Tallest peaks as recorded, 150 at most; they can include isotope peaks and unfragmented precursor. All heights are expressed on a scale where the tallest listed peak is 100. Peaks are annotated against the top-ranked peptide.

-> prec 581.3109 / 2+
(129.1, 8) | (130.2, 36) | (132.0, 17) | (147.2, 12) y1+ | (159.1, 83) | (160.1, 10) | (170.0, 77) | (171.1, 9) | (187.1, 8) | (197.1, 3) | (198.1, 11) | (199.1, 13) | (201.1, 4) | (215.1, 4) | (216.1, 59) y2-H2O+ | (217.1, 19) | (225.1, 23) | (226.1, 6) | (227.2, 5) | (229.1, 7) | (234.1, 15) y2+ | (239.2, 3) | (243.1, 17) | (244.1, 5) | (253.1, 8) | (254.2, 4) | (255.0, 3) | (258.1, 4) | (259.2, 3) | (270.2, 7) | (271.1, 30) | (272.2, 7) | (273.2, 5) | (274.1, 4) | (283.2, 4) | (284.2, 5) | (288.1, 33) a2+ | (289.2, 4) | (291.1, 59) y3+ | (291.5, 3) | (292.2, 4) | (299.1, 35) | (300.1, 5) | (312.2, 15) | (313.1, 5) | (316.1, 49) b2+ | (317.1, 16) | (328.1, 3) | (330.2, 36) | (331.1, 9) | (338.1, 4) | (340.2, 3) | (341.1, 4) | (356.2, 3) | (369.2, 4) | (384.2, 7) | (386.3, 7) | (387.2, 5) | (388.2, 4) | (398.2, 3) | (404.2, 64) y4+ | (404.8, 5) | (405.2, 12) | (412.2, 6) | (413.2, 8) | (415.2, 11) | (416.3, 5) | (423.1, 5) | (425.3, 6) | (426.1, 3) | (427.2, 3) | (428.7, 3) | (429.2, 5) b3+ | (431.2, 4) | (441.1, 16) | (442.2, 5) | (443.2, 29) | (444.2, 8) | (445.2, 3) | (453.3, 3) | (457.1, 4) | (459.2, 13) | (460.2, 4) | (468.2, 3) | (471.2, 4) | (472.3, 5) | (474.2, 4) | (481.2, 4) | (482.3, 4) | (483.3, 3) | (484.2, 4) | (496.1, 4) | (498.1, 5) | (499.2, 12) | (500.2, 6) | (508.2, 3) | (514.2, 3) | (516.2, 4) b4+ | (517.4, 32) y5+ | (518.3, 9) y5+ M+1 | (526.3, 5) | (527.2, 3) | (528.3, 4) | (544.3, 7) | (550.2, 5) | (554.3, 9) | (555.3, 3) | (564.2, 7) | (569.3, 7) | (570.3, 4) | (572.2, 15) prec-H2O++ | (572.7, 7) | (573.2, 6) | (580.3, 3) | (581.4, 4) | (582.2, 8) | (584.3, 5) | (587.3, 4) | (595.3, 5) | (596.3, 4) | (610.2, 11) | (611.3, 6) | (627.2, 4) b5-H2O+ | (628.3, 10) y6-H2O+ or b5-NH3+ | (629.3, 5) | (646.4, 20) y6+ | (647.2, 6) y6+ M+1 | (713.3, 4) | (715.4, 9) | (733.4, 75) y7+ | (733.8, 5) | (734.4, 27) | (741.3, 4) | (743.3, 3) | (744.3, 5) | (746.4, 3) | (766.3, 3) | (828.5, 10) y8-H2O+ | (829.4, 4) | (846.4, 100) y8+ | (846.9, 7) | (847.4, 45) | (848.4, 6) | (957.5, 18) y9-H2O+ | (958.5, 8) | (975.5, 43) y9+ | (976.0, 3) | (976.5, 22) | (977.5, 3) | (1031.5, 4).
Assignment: WELSEIIGSK
Chance of being right: 99%
Also possible: none found
Chemical formula: C53H84N12O17 | Calculated mass: 1160.6077 Da | Intensity explained: 36% | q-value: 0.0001 | Taxon: Trichodesmium erythraeum | Measured neutral mass: 1160.607 Da | Residues the ladder does not order: none

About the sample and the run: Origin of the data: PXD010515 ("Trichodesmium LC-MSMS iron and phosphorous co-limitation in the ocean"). The sample was obtained from Trichodesmium erythraeum IMS101. Recorded for this sample: strain: IMS101. Digested with trypsin. MS/MS acquired on Orbitrap Fusion. Fragment tolerance: 0.5 m/z.